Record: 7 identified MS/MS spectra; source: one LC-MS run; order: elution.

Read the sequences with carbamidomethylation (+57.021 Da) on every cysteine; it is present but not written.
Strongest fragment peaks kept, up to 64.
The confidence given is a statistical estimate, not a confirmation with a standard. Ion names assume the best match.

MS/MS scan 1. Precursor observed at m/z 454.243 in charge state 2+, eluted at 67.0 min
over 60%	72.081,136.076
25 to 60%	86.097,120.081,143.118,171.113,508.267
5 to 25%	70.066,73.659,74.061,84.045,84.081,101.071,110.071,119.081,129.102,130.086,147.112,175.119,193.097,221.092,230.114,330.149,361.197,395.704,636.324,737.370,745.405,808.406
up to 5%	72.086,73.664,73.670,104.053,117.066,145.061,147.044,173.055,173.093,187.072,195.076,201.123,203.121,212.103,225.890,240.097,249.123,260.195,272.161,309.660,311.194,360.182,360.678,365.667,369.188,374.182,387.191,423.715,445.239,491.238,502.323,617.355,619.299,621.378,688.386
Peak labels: 175.119 [y1] | 361.197 [y2] | 508.267 [y3] | 636.324 [y4] | 737.370 [y5] | 369.188 [y5++] | 808.406 [y6] | 171.113 [b2] | 272.161 [b3] | 491.238 [y3-NH3] | 619.299 [y4-NH3] | 360.182 [y5-H2O++] | 360.678 [y5-NH3++] | 395.704 [y6-H2O++] | 143.118 [a2] | 445.239 [prec-H2O++] | 173.093 [internal-AT] | 212.103 [internal-TQ-H2O] | 230.114 [internal-TQ] | 72.081 [imm(V)] | 74.061 [imm(T)] | 84.045 [imm(Q-NH3)] | 101.071 [imm(Q)] | 120.081 [imm(F)]
Top hit: VATQFWR, probability 99%
Modified residues: none
Theoretical neutral mass: 906.4712 Da
Intensity explained: 57%
From protein: Protein disulfide-isomerase (NEMVEDRAFT_v1g193399, A7STM8)
Taxon: Nematostella vectensis
Precursor neutral mass: 906.471 Da
Order taken from the database: none

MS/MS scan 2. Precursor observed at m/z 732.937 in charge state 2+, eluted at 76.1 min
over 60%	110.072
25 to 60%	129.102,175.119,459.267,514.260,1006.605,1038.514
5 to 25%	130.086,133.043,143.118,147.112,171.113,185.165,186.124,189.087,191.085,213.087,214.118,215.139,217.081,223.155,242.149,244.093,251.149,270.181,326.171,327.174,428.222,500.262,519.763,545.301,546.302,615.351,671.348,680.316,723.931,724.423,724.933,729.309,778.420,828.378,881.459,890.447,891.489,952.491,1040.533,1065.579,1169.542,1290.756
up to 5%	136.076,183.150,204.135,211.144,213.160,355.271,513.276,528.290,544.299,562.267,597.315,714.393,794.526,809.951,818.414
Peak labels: 175.119 [y1] | 459.267 [y4] | 671.348 [y6] | 213.160 [b2] | 270.181 [b3] | 794.526 [b8] | 1006.605 [b10] | 1290.756 [b13] | 881.459 [y8-NH3] | 952.491 [y9-NH3] | 1065.579 [y10-NH3] | 185.165 [a2] | 723.931 [prec-H2O++] | 724.423 [prec-NH3++]
Top hit: VLGLLAARPDGINR, probability 90%
Modified residues: none
Theoretical neutral mass: 1463.8572 Da
Intensity explained: 27%
From protein: NACHT domain-containing protein (NEMVEDRAFT_v1g94204, A7RUS0)
Taxon: Nematostella vectensis
Precursor neutral mass: 1463.859 Da
Order taken from the database: V1-L2, L4-R8, P9-D10, G11-N13

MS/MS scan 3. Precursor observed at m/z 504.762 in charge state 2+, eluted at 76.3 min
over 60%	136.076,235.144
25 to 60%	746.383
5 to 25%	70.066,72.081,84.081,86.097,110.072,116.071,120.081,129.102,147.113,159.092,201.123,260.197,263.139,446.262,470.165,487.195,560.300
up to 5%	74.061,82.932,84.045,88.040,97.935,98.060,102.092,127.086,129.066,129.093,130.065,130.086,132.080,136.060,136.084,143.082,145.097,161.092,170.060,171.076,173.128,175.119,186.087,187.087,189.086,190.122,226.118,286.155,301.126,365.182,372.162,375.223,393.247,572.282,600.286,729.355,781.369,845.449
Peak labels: 147.113 [y1] | 260.197 [y2] | 375.223 [y3] | 446.262 [y4] | 560.300 [y5] | 746.383 [y6] | 845.449 [y7] | 263.139 [b2] | 129.102 [y1-H2O] | 130.086 [y1-NH3] | 729.355 [y6-NH3] | 365.182 [y6-NH3++] | 235.144 [a2] | 186.087 [internal-NA] | 286.155 [internal-VW] | 487.195 [internal-WNAD] | 72.081 [imm(V)] | 84.081 [imm(K-NH3)] | 86.097 [imm(L/I)] | 88.040 [imm(D)] | 136.076 [imm(Y)] | 159.092 [imm(W)]
Top hit: YVWNADLK, probability 99%
Modified residues: none
Theoretical neutral mass: 1007.5076 Da
Intensity explained: 78%
From protein: Peptidase metallopeptidase domain-containing protein (NEMVEDRAFT_v1g164094, A7RY78)
Taxon: Nematostella vectensis
Precursor neutral mass: 1007.509 Da
Order taken from the database: none

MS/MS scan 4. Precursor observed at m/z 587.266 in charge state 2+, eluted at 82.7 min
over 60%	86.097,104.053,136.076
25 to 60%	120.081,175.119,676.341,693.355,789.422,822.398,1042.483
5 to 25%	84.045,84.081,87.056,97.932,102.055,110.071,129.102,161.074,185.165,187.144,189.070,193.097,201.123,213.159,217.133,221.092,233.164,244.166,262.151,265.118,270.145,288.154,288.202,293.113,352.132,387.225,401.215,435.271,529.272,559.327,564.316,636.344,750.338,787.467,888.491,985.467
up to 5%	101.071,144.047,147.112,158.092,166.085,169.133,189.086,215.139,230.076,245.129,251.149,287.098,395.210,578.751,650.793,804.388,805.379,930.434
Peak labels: 175.119 [y1] | 288.202 [y2] | 435.271 [y3] | 564.316 [y4] | 693.355 [y5] | 822.398 [y6] | 985.467 [y7] | 1042.483 [y8] | 189.070 [b2] | 352.132 [b3] | 158.092 [y1-NH3] | 804.388 [y6-H2O] | 805.379 [y6-NH3] | 161.074 [a2] | 578.751 [prec-NH3++] | 193.097 [internal-GY-CO] | 221.092 [internal-GY] | 265.118 [internal-YE-CO] | 293.113 [internal-YE] | 84.045 [imm(E-H2O)] | 86.097 [imm(L/I)] | 102.055 [imm(E)] | 104.053 [imm(M)] | 120.081 [imm(F)] | 136.076 [imm(Y)]
Top hit: MGYEEEFLR, probability 99%
Modified residues: none
Theoretical neutral mass: 1172.5172 Da
Intensity explained: 64%
From protein: Luc7-like protein 3 (NEMVEDRAFT_v1g137810, A7SYE8)
Taxon: Nematostella vectensis
Precursor neutral mass: 1172.517 Da
Order taken from the database: none

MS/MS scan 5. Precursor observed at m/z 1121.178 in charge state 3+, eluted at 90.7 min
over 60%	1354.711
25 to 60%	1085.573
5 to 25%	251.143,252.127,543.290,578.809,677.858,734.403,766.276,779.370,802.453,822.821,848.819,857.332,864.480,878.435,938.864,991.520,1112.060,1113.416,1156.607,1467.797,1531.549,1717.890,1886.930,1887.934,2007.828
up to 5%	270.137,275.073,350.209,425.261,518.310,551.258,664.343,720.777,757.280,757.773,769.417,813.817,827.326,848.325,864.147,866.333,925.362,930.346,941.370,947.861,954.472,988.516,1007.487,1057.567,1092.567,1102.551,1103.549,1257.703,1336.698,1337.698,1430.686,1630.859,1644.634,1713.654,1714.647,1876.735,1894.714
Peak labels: 425.261 [y3] | 802.453 [y6] | 988.516 [y8] | 1085.573 [y9] | 543.290 [y9++] | 1156.607 [y10] | 578.809 [y10++] | 1354.711 [y12] | 677.858 [y12++] | 1467.797 [y13] | 734.403 [y13++] | 1630.859 [y14] | 1717.890 [y15] | 827.326 [b7] | 941.370 [b8] | 1113.416 [b10] | 1531.549 [b14] | 766.276 [b14++] | 1644.634 [b15] | 822.821 [b15++] | 866.333 [b16++] | 1894.714 [b17] | 947.861 [b17++] | 2007.828 [b18] | 1336.698 [y12-H2O] | 1337.698 [y12-NH3] | 757.280 [b14-H2O++] | 757.773 [b14-NH3++] | 813.817 [b15-H2O++] | 1713.654 [b16-H2O] | 1714.647 [b16-NH3] | 857.332 [b16-H2O++] | 1876.735 [b17-H2O] | 938.864 [b17-H2O++]
Top hit: AEITCHDNGDGSCNISYLPTAPGEYTIHIR, probability 90%
Modified residues: only the fixed ones
Theoretical neutral mass: 3360.5139 Da
Intensity explained: 70%
From protein: Calponin-homology (CH) domain-containing protein (NEMVEDRAFT_v1g239614, A7RNL3)
Taxon: Nematostella vectensis
Precursor neutral mass: 3360.512 Da
Order taken from the database: A1-D7, G9-D10, G11-N14, P19-T20, G23-E24, Y25-I27, H28-R30

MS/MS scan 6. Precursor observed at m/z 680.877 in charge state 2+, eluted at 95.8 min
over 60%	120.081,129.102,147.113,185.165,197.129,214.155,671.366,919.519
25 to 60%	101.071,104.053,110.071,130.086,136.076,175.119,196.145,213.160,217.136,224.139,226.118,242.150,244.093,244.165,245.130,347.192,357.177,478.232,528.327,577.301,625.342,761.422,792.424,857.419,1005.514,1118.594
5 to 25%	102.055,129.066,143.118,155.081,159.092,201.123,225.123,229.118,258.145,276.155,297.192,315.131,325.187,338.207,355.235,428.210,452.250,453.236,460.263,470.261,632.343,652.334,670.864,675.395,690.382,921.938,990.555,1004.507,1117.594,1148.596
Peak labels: 147.113 [y1] | 244.165 [y2] | 792.424 [y7] | 1148.596 [y10] | 213.160 [b2] | 1117.594 [b10] | 129.102 [y1-H2O] | 130.086 [y1-NH3] | 428.210 [y4-NH3] | 185.165 [a2] | 102.055 [imm(E)] | 120.081 [imm(F)]
Top hit: LVNELLSFSNPK, probability 90%
Modified residues: none
Theoretical neutral mass: 1359.7398 Da
Intensity explained: 22%
From protein: Phosphopantothenoylcysteine decarboxylase (NEMVEDRAFT_v1g162161, A7RS79)
Taxon: Nematostella vectensis
Precursor neutral mass: 1359.739 Da
Order taken from the database: L1-V2, N3-L5, L6-N10

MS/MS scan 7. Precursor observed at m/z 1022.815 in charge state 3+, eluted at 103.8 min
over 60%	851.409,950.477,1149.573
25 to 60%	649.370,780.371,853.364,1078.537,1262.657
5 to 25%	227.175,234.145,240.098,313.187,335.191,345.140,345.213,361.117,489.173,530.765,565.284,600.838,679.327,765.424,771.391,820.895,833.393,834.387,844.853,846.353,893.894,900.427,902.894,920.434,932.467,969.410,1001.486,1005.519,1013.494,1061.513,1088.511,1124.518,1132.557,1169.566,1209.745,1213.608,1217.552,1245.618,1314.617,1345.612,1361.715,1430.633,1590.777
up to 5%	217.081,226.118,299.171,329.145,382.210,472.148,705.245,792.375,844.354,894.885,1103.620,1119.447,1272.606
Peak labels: 234.145 [y2] | 335.191 [y3] | 565.284 [y5] | 679.327 [y6] | 780.371 [y7] | 851.409 [y8] | 950.477 [y9] | 1078.537 [y10] | 1149.573 [y11] | 1262.657 [y12] | 1361.715 [y13] | 227.175 [b2] | 771.391 [b7] | 900.427 [b8] | 1001.486 [b9] | 1088.511 [b10] | 1217.552 [b11] | 1345.612 [b12] | 853.364 [b15++] | 902.894 [b16++] | 833.393 [y8-H2O] | 834.387 [y8-NH3] | 932.467 [y9-H2O] | 1061.513 [y10-NH3] | 530.765 [y10-H2O++] | 1132.557 [y11-NH3] | 844.354 [b15-H2O++] | 844.853 [b15-NH3++] | 893.894 [b16-H2O++] | 217.081 [internal-SE] | 299.171 [internal-AQV] | 313.187 [internal-LAQ] | 329.145 [internal-NDV] | 345.140 [internal-SEQ] | 361.117 [internal-MND] | 489.173 [internal-QMND]
Top hit: ILGKDDEETSEQMNDVLAQVATNTETSK, probability 99%
Modified residues: none
Theoretical neutral mass: 3065.4347 Da
Intensity explained: 71%
From protein: Clathrin/coatomer adaptor adaptin-like N-terminal domain-containing protein (NEMVEDRAFT_v1g102295, A7S2T7)
Taxon: Nematostella vectensis
Precursor neutral mass: 3065.423 Da
Order taken from the database: G3-E7, M13-D15, T24-E25, S27-K28

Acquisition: Biological source: Nematostella vectensis. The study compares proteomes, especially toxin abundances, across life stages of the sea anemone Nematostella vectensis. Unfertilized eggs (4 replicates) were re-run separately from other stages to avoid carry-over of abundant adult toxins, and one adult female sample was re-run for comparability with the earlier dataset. Peptides were produced with trypsin as the protease. Precursors were fragmented using HCD; instrument: Q Exactive.